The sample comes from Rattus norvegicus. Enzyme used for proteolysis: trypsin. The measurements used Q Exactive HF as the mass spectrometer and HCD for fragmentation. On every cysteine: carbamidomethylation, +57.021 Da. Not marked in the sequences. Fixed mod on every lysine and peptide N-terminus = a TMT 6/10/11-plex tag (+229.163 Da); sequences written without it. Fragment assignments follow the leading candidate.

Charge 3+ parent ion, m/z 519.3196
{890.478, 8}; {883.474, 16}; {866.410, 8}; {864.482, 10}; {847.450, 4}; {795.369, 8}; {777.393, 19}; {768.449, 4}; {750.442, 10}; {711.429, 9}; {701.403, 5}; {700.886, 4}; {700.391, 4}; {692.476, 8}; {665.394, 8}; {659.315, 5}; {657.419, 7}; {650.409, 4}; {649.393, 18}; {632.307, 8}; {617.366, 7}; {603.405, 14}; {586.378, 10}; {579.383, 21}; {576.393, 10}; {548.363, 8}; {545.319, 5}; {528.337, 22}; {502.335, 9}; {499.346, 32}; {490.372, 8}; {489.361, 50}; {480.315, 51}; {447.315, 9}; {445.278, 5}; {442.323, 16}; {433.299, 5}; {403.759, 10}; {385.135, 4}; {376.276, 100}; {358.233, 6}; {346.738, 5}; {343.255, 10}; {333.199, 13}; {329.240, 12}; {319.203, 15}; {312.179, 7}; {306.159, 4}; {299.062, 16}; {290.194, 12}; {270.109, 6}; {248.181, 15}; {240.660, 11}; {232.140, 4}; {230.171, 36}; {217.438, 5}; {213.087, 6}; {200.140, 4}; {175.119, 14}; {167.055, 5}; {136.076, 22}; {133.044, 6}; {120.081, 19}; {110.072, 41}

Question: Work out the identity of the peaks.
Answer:
376.276: y1 +K
489.361: y2 +L
649.393: y3 +C
750.442: y4 +T
864.482: y5 +N
343.255: b1 +L
480.315: b2 +H
240.660: b2^2
579.383: b3 +V
290.194: b3^2
346.738: b4^2 +L
403.759: b5^2 +N
847.450: y5-17
445.278: b6-18^2
110.072: imm. H
133.044: imm. C(cam)
230.171: whole tag

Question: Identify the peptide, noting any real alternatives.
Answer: LHVLNTCLK
ID confidence: 99%
Apparently also in the isolation window: VLGPDGDANLK/3 at m/z 519.64, with b2 442.323, b3 499.346, y3 603.405, b5 711.429, b6 768.449, b7 883.474